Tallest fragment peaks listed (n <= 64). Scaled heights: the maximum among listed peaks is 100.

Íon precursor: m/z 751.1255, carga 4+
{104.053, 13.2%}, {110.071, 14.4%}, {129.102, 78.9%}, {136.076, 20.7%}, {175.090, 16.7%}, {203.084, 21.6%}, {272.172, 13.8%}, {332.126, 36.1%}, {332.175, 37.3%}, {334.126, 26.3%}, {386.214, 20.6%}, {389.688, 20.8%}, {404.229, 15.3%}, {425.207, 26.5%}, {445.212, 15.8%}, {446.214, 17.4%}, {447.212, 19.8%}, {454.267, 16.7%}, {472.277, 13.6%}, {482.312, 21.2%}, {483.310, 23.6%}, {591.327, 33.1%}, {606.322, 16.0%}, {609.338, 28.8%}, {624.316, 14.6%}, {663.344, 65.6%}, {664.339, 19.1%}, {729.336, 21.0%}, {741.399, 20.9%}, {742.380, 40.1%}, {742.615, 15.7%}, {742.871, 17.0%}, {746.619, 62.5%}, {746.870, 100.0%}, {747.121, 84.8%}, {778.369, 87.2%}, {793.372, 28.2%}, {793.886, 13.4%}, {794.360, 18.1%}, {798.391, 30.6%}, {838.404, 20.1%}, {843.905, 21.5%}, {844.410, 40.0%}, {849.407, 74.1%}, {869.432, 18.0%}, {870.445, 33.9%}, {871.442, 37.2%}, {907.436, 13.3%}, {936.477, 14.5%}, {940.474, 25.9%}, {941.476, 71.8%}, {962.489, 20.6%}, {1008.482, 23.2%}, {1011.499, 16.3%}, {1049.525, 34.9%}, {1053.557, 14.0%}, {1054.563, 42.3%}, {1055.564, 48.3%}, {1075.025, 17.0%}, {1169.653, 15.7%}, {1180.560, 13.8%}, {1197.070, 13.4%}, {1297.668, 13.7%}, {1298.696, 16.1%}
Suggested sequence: ETKIHPFYDALTKNYMSLADGSEKSR (0.99)
Mods: none
Calculated monoisotopic mass: 3000.4651 Da
Matched intensity: 52%
Cleavages seen: 13 of 25
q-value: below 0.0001
From protein: Uncharacterized protein (Amuc_2112, B2UPP3)
Position in protein: 911-936
Species: Akkermansia muciniphila
Annotation: imm(M) (104.053), imm(H) (110.071), imm(Y) (136.076), y6 2+ (332.175), y7 2+ (389.688), y8 2+ (425.207), b4-H2O (454.267), b4 (472.277), b5-H2O (591.327), y5 (606.322), b5 (609.338), y17 3+ (624.316), y6 (663.344), y13 2+ (729.336), precursor-H2O 4+ (746.619), precursor-NH3 4+ (746.870), precursor-NH3 4+ 13C (747.121), y7 (778.369), y21 3+ (798.391), y15 2+ (843.905), y15 2+ 13C (844.410), y8 (849.407), y9 (962.489), b17-H2O 2+ (1011.499), y10 (1049.525), y19 2+ (1075.025), y11 (1180.560), y21 2+ (1197.070), b11-H2O (1297.668)

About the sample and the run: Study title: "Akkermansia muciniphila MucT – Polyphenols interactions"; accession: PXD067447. Biological source: Akkermansia muciniphila ATCC BAA-835. Recorded for this sample: strain: MucT (ATCC BAA-835); material: cells; medium: basal medium; treatment: vehicle control; time: 21 h. The proteins had been digested by trypsin. The fragmentation method was HCD, and the measurements were made on Orbitrap Exploris 480.